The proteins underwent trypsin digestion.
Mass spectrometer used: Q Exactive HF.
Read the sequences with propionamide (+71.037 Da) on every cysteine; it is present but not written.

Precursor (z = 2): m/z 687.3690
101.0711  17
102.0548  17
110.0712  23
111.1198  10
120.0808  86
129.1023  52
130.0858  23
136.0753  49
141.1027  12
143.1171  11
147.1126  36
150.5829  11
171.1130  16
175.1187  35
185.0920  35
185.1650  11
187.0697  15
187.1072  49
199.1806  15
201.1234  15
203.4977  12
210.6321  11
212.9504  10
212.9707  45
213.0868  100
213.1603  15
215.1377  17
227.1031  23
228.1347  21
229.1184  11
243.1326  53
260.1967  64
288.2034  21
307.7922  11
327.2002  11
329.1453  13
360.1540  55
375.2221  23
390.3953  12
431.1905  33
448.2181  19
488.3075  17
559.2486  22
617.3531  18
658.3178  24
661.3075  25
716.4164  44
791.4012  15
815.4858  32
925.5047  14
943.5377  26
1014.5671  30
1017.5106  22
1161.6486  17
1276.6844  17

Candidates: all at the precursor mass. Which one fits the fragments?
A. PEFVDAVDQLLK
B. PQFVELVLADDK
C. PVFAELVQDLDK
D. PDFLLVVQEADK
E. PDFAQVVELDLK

Option E. b and y ions with a match: 4 for A, 2 for B, 3 for C, 6 for D and 15 for E.

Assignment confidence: very strong
Marked peaks:
213.0868 b2
120.0808 Imm-F
260.1967 y2
360.1540 b3
243.1326 int. EL
129.1023 y1-18
716.4164 y6
147.1126 y1
185.0920 a2
431.1905 b4
815.4858 y7
943.5377 y8
658.3178 b6
375.2221 y3
130.0858 y1-17
559.2486 b5
228.1347 int. QV
617.3531 y5
488.3075 y4
1161.6486 y10
101.0711 Imm-Q
215.1377 int. EL-28
102.0548 Imm-E
1276.6844 y11
201.1234 int. VE-28
327.2002 int. QVV
229.1184 int. VE